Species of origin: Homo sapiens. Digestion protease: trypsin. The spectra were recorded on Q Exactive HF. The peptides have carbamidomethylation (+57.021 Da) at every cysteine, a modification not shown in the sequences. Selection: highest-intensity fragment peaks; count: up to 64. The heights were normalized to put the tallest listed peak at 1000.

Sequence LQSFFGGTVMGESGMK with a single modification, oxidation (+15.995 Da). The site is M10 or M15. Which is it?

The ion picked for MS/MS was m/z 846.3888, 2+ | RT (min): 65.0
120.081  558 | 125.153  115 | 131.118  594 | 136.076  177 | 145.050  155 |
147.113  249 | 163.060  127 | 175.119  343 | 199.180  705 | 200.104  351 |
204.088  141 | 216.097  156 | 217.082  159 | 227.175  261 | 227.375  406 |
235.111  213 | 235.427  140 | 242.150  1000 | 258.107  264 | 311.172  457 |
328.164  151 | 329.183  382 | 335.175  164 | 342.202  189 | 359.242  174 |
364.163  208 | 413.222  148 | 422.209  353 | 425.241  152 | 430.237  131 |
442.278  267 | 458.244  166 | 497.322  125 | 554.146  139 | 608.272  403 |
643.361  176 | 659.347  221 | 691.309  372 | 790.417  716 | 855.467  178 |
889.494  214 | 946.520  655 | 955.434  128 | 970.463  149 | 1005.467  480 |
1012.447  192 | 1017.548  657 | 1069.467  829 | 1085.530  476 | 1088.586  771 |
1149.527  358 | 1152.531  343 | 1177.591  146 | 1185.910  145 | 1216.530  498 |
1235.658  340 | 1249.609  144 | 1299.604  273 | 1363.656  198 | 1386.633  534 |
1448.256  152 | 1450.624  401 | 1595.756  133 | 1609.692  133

Supporting ion data: y3 at 335.175, y4 at 422.209 and y6 at 608.272. Fit: M10, not M15. Site assignment: M10 (LQSFFGGTVM[Oxidation]GESGMK).

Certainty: 99%
Identified fragments:
b2	242.150
y11	1069.467
imm. F	120.081
y14-CH4SO	1386.633
y12	1216.530
y11-CH4SO	1005.467
b3-H2O	311.172
y6	608.272
y14	1450.624
b3	329.183
y7-CH4SO	691.309
y4	422.209
y12-CH4SO	1152.531
y13-CH4SO	1299.604
y1	147.113
y10	1012.447
b4-H2O	458.244
y3	335.175
int. GGT	216.097
Probably co-isolated: AQQEFAAGVFSNPAVR (2+, m/z 846.43): y1 175.119, b2 200.104, b3 328.164, y4 442.278, y7 790.417, y8 889.494, y10 1017.548, y11 1088.586, y12 1235.658